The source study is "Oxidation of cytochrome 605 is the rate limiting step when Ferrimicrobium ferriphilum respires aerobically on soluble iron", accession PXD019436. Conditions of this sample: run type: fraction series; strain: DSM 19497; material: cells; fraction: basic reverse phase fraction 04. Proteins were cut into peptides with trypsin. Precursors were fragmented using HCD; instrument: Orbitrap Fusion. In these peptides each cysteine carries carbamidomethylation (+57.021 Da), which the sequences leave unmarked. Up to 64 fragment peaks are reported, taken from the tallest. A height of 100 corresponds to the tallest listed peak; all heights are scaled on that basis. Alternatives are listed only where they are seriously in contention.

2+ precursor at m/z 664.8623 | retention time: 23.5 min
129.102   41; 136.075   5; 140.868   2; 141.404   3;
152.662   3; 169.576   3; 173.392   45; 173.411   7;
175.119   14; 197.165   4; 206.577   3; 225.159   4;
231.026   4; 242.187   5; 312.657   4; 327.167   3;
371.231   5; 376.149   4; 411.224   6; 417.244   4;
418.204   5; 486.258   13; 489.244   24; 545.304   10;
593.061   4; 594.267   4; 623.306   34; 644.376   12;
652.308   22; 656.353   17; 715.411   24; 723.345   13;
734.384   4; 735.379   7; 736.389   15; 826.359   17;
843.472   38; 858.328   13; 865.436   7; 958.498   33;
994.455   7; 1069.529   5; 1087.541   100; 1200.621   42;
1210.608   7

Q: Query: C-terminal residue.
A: The residue is arginine (R).

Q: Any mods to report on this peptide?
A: No, there is none to report.

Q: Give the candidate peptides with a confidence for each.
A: {"KIEDQAVQLER": 0.99}

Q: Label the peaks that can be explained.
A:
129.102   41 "unassigned"; 136.075   5 "unassigned"; 140.868   2 "unassigned"; 141.404   3 "unassigned";
152.662   3 "unassigned"; 169.576   3 "unassigned"; 173.392   45 "unassigned"; 173.411   7 "unassigned";
175.119   14 "y1"; 197.165   4 "unassigned"; 206.577   3 "unassigned"; 225.159   4 "b2-NH3";
231.026   4 "unassigned"; 242.187   5 "b2"; 312.657   4 "unassigned"; 327.167   3 "unassigned";
371.231   5 "b3"; 376.149   4 "unassigned"; 411.224   6 "unassigned"; 417.244   4 "y3";
418.204   5 "unassigned"; 486.258   13 "b4"; 489.244   24 "unassigned"; 545.304   10 "y4";
593.061   4 "unassigned"; 594.267   4 "unassigned"; 623.306   34 "unassigned"; 644.376   12 "y5";
652.308   22 "unassigned"; 656.353   17 "prec-NH3++"; 715.411   24 "y6"; 723.345   13 "unassigned";
734.384   4 "unassigned"; 735.379   7 "unassigned"; 736.389   15 "unassigned"; 826.359   17 "unassigned";
843.472   38 "y7"; 858.328   13 "unassigned"; 865.436   7 "unassigned"; 958.498   33 "y8";
994.455   7 "unassigned"; 1069.529   5 "y9-H2O"; 1087.541   100 "y9"; 1200.621   42 "y10";
1210.608   7 "unassigned"

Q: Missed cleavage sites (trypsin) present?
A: The missed-cleavage count is 1, with no cut after K1.

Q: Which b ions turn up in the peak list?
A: b2, b3 and b4.

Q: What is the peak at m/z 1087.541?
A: What appears at m/z 1087.541 is y9, namely the last 9 residues (EDQAVQLER), charge 1+.